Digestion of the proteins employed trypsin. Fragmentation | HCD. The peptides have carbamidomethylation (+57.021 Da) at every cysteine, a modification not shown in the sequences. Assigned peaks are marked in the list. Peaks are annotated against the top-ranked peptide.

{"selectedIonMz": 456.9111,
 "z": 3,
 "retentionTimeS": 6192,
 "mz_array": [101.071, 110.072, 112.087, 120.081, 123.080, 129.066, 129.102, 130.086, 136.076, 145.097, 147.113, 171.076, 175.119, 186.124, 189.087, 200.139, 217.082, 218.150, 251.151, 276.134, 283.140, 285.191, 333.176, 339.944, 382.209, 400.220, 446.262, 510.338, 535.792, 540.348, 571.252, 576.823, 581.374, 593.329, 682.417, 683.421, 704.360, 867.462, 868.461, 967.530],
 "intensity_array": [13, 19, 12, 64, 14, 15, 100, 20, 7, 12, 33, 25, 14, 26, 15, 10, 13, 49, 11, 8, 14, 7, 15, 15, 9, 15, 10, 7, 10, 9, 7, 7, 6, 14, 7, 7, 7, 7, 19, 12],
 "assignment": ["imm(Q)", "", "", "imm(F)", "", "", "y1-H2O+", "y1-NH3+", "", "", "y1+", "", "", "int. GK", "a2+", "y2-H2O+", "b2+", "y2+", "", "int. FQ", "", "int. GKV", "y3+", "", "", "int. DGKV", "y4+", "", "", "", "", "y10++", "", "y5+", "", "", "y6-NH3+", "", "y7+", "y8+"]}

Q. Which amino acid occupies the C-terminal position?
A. Residue: lysine (K).

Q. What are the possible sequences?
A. TDGKVFQFLN[Deamidated]AK
Match confidence: firm

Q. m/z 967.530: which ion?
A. Identity of m/z 967.530: y8+ - the last 8 residues (VFQFLNAK), charge 1+.

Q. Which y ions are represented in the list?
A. y1, y2, y3, y4, y5, y7, y8 and y10.

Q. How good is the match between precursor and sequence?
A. Theoretical m/z = 456.9101, thus error = +2.2 ppm.